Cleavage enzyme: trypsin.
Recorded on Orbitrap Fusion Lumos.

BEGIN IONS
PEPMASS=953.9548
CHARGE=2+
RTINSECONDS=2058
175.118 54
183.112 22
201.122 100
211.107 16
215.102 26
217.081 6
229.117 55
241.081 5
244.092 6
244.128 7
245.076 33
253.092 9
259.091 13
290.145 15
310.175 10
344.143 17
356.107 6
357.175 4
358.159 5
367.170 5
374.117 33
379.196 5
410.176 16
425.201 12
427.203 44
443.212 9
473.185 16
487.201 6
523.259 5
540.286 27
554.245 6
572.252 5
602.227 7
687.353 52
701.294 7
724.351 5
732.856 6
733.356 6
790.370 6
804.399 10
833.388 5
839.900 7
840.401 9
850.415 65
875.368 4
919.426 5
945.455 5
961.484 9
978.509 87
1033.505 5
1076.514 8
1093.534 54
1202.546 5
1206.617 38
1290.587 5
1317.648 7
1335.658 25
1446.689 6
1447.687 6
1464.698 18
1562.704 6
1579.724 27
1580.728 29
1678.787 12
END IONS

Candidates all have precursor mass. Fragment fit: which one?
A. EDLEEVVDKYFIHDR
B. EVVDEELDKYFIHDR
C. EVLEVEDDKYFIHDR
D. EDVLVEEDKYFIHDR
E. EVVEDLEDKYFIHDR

Option B. The counts of b and y ions that match are 11 for A, 20 for B, 11 for C, 10 for D and 15 for E.

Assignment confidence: 99%
Identified fragments: a2 at 201.12; y7 at 978.51; y6 at 850.42; b2 at 229.12; y1 at 175.12; y8 at 1093.53; y5 at 687.35; y3 at 427.20; y9 at 1206.62; internal-DE at 245.08; internal-DEE at 374.12; y12 M+1 at 1580.73; y4 at 540.29; y12 at 1579.72; internal-VD at 215.10; y10 at 1335.66; y11 at 1464.70; internal-VDE at 344.14; b2-H2O at 211.11; y3-NH3 at 410.18; internal-VDEE at 473.19; y2 at 290.15; internal-EE at 259.09; b4-H2O at 425.20; y13 at 1678.79; b3-H2O at 310.18; y13++ M+1 at 840.40; y7-NH3 at 961.48; internal-HD at 253.09; b4 at 443.21; y8-NH3 at 1076.51; internal-DK at 244.13; b6 at 701.29; y13++ at 839.90; y10-H2O at 1317.65; y11++ M+1 at 733.36; y11-NH3 at 1447.69; internal-DE-CO at 217.08; y12++ at 790.37; y12-NH3 at 1562.70; y11-H2O at 1446.69; y11++ at 732.86; b5-H2O at 554.25; internal-DEEL at 487.20; internal-DEE-H2O at 356.11; y4-NH3 at 523.26; b10-H2O at 1202.55; internal-EE-H2O at 241.08; internal-ELD at 358.16; y6-NH3 at 833.39; b5 at 572.25